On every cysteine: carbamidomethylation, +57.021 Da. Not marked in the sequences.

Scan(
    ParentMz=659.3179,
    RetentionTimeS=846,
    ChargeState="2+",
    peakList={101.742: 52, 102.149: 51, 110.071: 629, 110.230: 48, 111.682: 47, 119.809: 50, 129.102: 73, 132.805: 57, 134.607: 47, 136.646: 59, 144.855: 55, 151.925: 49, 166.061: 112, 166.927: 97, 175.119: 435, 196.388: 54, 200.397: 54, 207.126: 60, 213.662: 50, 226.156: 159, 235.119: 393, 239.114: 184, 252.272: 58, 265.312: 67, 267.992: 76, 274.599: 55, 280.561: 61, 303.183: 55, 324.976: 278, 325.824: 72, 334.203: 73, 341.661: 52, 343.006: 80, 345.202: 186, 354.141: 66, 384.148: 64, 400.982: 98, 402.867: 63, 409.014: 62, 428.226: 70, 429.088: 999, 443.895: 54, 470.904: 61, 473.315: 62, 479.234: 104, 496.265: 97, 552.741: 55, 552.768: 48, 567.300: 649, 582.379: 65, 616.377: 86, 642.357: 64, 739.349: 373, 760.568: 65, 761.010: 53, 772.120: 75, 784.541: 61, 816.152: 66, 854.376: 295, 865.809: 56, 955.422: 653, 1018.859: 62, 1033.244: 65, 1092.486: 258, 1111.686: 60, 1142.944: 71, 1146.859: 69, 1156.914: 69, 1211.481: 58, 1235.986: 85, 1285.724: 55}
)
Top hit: KPHTN(deam)GDAPSHR
Probability: 99%
Modified residues: deamidation on N5; Chemical formula: C54H84N20O19; Calculated monoisotopic mass: 1316.6222 Da; Organism: Homo sapiens; Measured neutral mass: 1316.621 Da; Stretches of unproven order: K1-P2, G6-D7, P9-H11
Peaks accounted for:
m/z 110.071: imm H
m/z 175.119: y1
m/z 207.126: internal PH-CO
m/z 226.156: b2
m/z 235.119: internal PH
m/z 239.114: internal HT
m/z 345.202: b3-H2O
m/z 354.141: internal HTN(deam)
m/z 479.234: y4-NH3
m/z 496.265: y4
m/z 567.300: y5
m/z 739.349: y7
m/z 854.376: y8
m/z 955.422: y9
m/z 1092.486: y10

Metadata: Sample from Homo sapiens. The sample: clinical group: histologically normal; time: adult; material: CD4+ T cells; extract: SDS-PAGE gel protein fractionation; method: gel fractionation, LTQ Orbitrap Velos; fraction: 31. Protease for the digest: trypsin. For these spectra the fragmentation method was HCD.